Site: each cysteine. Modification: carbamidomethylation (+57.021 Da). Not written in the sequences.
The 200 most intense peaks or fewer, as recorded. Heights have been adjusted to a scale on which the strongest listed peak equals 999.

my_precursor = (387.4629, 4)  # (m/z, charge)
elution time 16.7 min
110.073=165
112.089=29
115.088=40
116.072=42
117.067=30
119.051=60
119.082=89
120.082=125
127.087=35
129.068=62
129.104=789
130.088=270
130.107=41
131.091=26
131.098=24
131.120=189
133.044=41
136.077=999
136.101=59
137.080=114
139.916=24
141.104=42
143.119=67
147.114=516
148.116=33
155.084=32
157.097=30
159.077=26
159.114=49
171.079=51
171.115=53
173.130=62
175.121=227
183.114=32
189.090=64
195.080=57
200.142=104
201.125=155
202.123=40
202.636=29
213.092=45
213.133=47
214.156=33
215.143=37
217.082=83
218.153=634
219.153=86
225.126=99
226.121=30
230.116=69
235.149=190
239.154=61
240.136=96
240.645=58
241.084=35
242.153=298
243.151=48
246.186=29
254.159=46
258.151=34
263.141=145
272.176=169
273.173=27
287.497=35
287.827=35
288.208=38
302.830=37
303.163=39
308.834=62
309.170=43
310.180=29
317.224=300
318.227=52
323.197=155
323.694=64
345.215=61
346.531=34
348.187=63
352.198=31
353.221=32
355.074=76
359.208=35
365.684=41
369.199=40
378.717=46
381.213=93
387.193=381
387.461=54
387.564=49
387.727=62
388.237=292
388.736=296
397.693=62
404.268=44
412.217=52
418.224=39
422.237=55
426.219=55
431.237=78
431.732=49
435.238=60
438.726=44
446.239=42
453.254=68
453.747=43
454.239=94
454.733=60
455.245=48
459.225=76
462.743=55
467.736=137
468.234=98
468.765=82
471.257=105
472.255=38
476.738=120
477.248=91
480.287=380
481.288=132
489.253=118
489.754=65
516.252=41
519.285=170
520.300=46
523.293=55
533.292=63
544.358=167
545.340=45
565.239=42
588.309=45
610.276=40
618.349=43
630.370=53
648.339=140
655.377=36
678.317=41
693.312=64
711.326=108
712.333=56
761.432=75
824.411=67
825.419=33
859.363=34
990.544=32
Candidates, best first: {"KGPSTVTDLEDTKR": "highly likely"}
Formula: C64H111N19O25 | Calculated mass: 1545.7999 Da | Precursor error: +14.6 ppm | Matched intensity: 10% | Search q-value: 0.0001 | Precursor neutral mass: 1545.822 Da | Residues whose order the peaks leave open: K1-T5, T12-K13
Peak assignments: [(112.089, "immonium R-NH3"), (175.121, "y1"), (202.636, "y3 2+"), (352.198, "b4-H2O"), (381.213, "y6 2+"), (387.461, "prec 4+"), (404.268, "y3"), (438.726, "y7 2+"), (453.254, "b5-H2O"), (454.239, "b5-NH3"), (455.245, "b5-NH3 isotope"), (471.257, "b5"), (489.253, "y8 2+"), (489.754, "y8 2+ isotope"), (519.285, "y4"), (648.339, "y5"), (761.432, "y6")]

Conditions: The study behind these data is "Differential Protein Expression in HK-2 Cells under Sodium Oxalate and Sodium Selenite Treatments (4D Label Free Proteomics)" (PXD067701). Taxonomy: Homo sapiens. Sample details: strain: HK-2; material: cells. Digestion protease: trypsin. Setup: Q Exactive, HCD.